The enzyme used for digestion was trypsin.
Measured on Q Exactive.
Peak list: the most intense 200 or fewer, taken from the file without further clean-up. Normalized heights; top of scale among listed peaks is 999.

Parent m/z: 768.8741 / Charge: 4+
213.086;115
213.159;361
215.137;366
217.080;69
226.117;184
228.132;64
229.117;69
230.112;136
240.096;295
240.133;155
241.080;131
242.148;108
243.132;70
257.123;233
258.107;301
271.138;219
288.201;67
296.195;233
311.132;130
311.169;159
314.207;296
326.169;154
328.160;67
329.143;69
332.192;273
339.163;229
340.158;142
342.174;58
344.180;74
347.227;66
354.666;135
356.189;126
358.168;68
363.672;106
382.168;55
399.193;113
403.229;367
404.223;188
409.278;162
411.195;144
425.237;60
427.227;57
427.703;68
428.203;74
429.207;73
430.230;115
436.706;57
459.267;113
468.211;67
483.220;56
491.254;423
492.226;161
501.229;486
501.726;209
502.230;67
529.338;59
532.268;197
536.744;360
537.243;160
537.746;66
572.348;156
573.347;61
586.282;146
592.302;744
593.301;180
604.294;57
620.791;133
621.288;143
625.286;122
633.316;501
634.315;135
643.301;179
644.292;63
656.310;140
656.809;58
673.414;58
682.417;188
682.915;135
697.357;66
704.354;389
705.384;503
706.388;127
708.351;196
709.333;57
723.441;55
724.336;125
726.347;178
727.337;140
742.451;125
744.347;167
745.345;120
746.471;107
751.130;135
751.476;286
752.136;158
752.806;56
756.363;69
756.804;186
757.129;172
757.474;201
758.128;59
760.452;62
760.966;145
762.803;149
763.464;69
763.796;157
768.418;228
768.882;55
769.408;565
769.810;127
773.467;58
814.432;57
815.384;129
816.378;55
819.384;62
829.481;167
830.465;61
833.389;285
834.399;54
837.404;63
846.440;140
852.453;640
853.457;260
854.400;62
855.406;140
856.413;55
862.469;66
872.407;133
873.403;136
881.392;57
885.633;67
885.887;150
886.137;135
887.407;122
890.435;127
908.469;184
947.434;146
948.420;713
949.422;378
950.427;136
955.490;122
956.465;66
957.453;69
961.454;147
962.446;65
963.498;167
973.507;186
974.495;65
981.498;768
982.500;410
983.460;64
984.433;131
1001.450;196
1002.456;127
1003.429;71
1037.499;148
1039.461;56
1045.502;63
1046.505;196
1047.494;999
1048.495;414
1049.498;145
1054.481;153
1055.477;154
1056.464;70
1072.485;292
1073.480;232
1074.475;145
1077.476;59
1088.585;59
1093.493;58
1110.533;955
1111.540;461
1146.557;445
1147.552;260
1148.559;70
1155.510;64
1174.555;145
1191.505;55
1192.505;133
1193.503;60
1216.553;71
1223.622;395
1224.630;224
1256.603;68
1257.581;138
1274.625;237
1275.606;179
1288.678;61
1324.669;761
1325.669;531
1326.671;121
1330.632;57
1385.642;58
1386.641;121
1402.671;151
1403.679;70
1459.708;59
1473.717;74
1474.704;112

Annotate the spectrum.
332.192 (y3) | 403.229 (y4) | 532.268 (y5) | 633.316 (y6) | 704.354 (y7) | 833.389 (y8) | 948.420 (y9) | 1047.494 (y10) | 1146.557 (y11) | 1274.625 (y12) | 1402.671 (y13) | 1473.717 (y14) | 257.123 (b2) | 356.189 (b3) | 643.301 (b6) | 744.347 (b7) | 872.407 (b8) | 1001.450 (b9) | 1072.485 (b10) | 815.384 (y8-H2O) | 1256.603 (y12-H2O) | 1257.581 (y12-NH3) | 1385.642 (y13-NH3) | 240.096 (b2-NH3) | 339.163 (b3-NH3) | 468.211 (b4-NH3) | 625.286 (b6-H2O) | 854.400 (b8-H2O) | 1054.481 (b10-H2O) | 230.112 (internal-SAA) | 258.107 (internal-EAG) | 271.138 (internal-AAQ) | 311.132 (internal-QEA-H2O) | 328.160 (internal-AQQ) | 329.143 (internal-QEA) | 342.174 (internal-AAAQ) | 427.227 (internal-AQQV) | 634.315 (y6 M+1) | 745.345 (b7 M+1) | 834.399 (y8 M+1) | 873.403 (b8 M+1) | 949.422 (y9 M+1) | 950.427 (y9 M+2) | 1002.456 (b9 M+1) | 1048.495 (y10 M+1) | 1049.498 (y10 M+2) | 1055.477 (b10-H2O M+1) | 1073.480 (b10 M+1) | 1074.475 (b10 M+2) | 1147.552 (y11 M+1) | 1148.559 (y11 M+2) | 1403.679 (y13 M+1)

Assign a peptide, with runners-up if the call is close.
* QQVEGTTQEAVSAAGAAAQQVVDQ(+0.98)ATEAGQK (confidence 98%)

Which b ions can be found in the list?
b2, b3, b6, b7, b8, b9 and b10.

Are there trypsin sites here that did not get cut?
No, none.